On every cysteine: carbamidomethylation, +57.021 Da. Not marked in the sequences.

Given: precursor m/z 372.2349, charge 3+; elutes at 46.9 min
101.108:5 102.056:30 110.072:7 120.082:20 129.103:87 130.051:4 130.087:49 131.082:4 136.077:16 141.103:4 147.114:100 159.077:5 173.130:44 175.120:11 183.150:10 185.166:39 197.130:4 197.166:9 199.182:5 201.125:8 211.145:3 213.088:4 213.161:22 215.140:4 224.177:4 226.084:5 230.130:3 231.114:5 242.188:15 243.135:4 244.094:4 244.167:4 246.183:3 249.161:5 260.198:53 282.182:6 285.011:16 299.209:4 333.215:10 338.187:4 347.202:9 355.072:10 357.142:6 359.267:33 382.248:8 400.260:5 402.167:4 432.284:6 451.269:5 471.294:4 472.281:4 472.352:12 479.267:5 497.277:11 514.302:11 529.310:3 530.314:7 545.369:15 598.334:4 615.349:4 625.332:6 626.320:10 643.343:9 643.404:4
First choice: KLGTNELVIK - confident, 99%
Modified residues: none
Theoretical neutral mass: 1113.6758 Da
Precursor mass error: +6.4 ppm
Intensity explained: 67%
Backbone bonds with an ion: 8 of 9
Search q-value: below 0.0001
Protein match: Succinate--CoA ligase [ADP-forming] subunit beta, mitochondrial (LSC2, A0A1D8PTB5)
Protein positions: 56-65
Taxon: Candida albicans
Observed mass: 1113.683 Da
Residues whose order the peaks leave open: K1-L2
Assignments: y1 147.114 | y2 260.198 | y3 359.267 | y4 472.352 | b2 242.188 | b3 299.209 | b4 400.260 | b5 514.302 | b6 643.343 | y1-18 129.103 | y1-17 130.087 | b2-18 224.177 | b3-17 282.182 | b3-18(2+) 141.103 | b4-18 382.248 | b5-17 497.277 | b6-18 625.332 | b6-17 626.320 | a1 101.108 | a6 615.349 | int(GT-28) 131.082 | int(GT) 159.077 | int(LV-28) 185.166 | int(LV) 213.161 | int(EL-28) 215.140 | int(NE-18) 226.084 | int(EL) 243.135 | int(NE) 244.094 | int(GTNE) 402.167 | E immonium 102.056

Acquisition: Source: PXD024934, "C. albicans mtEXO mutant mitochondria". The analysed material came from Candida albicans. Experimental condition: material: isolated mitochondria; extract: FASP trypsin digest. The proteins underwent trypsin digestion. Tandem mass spectra were obtained on LTQ Orbitrap Elite by means of HCD fragmentation.